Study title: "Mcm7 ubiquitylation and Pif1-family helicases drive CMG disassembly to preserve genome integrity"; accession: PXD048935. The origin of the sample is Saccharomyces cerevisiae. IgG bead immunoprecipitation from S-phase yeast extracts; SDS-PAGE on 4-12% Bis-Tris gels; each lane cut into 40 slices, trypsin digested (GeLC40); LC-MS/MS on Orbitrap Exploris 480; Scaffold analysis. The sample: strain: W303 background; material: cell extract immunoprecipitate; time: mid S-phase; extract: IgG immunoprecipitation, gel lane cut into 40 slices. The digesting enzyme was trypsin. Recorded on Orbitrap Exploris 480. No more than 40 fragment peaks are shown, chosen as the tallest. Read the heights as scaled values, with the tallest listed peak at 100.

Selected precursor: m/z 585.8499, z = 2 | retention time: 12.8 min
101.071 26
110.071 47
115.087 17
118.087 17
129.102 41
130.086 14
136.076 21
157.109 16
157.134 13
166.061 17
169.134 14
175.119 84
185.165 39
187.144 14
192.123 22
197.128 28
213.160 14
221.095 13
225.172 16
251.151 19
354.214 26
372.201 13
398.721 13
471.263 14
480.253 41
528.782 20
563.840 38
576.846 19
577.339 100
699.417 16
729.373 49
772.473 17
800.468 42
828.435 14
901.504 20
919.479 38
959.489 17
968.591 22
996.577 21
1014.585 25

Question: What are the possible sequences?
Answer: RITSVAATPVR (confidence 0.99)

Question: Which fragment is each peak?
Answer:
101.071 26 ?
110.071 47 ?
115.087 17 ?
118.087 17 ?
129.102 41 ?
130.086 14 ?
136.076 21 ?
157.109 16 y1-H2O
157.134 13 ?
166.061 17 ?
169.134 14 ?
175.119 84 y1
185.165 39 ?
187.144 14 ?
192.123 22 ?
197.128 28 ?
213.160 14 ?
221.095 13 ?
225.172 16 ?
251.151 19 ?
354.214 26 b3-NH3
372.201 13 ?
398.721 13 ?
471.263 14 ?
480.253 41 ?
528.782 20 ?
563.840 38 ?
576.846 19 parent-H2O++
577.339 100 parent-NH3++
699.417 16 b7
729.373 49 ?
772.473 17 ?
800.468 42 b8
828.435 14 ?
901.504 20 y9
919.479 38 ?
959.489 17 ?
968.591 22 a10
996.577 21 b10
1014.585 25 y10

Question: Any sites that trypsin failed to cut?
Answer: 1, located after R1.

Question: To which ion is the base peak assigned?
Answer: m/z 577.339 is assigned as parent-NH3++, that is, the whole peptide after loss of ammonia.

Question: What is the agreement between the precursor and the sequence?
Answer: The m/z calculates to 585.8513, so the error is -2.4 ppm.